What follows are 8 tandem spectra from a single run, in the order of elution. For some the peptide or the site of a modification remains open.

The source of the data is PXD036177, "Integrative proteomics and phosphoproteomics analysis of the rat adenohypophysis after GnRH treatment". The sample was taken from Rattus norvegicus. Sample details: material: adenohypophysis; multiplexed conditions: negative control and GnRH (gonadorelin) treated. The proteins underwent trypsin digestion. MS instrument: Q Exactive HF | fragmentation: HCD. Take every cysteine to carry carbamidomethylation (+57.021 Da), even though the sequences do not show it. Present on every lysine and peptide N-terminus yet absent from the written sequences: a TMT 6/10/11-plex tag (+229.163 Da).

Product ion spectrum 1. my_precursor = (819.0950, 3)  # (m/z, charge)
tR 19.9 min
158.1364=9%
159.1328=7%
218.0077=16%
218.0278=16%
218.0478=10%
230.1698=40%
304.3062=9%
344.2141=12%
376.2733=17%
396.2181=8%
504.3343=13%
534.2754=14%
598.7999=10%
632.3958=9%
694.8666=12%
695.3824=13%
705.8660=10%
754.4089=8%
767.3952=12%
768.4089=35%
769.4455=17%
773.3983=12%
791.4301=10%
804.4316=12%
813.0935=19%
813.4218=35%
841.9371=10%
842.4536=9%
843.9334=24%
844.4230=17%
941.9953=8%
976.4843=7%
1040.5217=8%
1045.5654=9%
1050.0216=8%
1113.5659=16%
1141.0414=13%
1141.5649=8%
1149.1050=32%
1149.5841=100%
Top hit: unknown

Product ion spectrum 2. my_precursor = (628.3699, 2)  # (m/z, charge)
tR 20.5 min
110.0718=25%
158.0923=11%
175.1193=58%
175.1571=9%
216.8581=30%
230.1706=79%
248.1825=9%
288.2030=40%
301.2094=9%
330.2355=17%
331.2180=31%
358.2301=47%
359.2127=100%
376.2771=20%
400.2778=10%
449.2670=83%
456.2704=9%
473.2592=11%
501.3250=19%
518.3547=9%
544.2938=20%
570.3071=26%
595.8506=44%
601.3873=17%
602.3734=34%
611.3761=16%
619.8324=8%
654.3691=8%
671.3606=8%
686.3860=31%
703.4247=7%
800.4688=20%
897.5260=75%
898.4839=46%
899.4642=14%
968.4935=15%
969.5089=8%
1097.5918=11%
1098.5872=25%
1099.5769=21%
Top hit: EPPTPEK (0.70)
Peak labels:
y1+ +K: 376.28
y3+ +PE: 602.37
y4+ +T: 703.42
y5+ +P: 800.47
y6+ +P: 897.53
y6++: 449.27
b1+ +E: 359.21
b2+ +P: 456.27
b4+ +PT: 654.37
a1+: 331.22
intact tag: 230.17
Likely co-fragmented peptide: QPDTPAELR (2+, m/z 628.35): y1+ 175.12, y2+ 288.20, b3+ 570.31, b4+ 671.36, y6+ 686.39, b7+ 968.49

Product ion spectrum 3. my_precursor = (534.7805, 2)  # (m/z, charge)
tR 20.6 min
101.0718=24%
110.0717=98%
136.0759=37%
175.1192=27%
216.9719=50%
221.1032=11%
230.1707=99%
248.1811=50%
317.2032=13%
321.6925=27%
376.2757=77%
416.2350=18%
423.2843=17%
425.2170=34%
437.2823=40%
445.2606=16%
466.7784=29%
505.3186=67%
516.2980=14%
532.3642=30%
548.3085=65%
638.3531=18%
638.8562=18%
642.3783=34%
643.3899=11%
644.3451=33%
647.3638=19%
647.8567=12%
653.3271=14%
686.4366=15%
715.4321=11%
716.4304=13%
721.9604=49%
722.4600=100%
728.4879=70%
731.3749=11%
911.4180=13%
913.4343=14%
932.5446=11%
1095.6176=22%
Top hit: ADIDSYR (0.40)
Peak labels:
y1+ +R: 175.12
y3+ +SY: 425.22
y5+ +ID: 653.33
b2+ +AD: 416.24
b4+ +ID: 644.35
b5+ +S: 731.37
imm Y: 136.08
intact tag: 230.17

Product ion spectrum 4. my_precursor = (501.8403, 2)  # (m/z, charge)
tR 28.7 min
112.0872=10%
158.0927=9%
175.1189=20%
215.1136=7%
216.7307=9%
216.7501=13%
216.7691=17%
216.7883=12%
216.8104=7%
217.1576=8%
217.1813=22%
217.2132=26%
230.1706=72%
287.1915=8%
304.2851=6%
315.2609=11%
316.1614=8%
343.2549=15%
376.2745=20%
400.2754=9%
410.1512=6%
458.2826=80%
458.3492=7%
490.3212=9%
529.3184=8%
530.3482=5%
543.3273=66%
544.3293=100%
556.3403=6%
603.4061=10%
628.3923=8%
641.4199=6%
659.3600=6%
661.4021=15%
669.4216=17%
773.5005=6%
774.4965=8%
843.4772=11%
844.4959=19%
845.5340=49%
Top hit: no reliable match

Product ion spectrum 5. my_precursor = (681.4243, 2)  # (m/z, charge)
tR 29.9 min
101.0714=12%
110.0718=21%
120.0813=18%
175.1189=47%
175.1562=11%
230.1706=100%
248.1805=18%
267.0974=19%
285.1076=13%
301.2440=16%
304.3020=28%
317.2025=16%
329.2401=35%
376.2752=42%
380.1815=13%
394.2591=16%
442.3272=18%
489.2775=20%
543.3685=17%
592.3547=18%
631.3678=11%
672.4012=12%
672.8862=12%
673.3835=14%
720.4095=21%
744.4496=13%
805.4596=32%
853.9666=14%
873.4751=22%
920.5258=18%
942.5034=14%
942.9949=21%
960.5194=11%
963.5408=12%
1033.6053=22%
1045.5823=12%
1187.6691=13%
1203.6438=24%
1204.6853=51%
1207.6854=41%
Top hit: VLTVQSEK (0.85)
Peak labels:
y1+ +K: 376.28
y3+ +SE: 592.35
y4+ +Q: 720.41
y6+ +TV: 920.53
y7+ +L: 1033.61
b1+ +V: 329.24
b2+ +L: 442.33
b3+ +T: 543.37
a1+: 301.24
imm Q: 101.07
intact tag: 230.17

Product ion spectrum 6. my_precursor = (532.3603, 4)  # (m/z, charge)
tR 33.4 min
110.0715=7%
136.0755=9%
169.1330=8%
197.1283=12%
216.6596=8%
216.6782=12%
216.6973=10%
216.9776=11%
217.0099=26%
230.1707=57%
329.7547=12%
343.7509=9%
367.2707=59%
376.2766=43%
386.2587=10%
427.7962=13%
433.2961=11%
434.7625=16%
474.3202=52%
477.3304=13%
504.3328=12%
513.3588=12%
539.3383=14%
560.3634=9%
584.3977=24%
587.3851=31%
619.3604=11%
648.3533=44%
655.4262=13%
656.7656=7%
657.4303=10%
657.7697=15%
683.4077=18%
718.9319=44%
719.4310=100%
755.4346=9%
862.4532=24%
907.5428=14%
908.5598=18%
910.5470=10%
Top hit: KVPAVPETLKK (0.60)
Peak labels:
y1+ +K: 376.28
y2++ +K: 367.27
y6++: 587.39
b2++ +KV: 343.75
b4++ +PA: 427.80
b5++ +V: 477.33
intact tag: 230.17

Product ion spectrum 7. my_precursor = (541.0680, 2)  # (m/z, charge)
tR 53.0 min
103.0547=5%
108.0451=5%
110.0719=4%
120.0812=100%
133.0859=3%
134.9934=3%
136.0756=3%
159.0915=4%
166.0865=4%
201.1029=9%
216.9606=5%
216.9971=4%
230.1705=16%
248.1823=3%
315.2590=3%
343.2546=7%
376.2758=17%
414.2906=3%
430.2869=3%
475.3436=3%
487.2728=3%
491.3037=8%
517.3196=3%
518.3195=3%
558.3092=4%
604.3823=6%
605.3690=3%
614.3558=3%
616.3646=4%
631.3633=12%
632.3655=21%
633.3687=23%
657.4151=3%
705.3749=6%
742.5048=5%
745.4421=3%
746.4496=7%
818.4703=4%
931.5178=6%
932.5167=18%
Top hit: none found

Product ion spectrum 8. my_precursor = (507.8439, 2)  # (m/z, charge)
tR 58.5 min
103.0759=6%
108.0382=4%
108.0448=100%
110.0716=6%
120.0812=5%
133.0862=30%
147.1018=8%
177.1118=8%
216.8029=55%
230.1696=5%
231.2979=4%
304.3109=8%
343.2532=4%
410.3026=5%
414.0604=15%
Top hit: no peptide assigned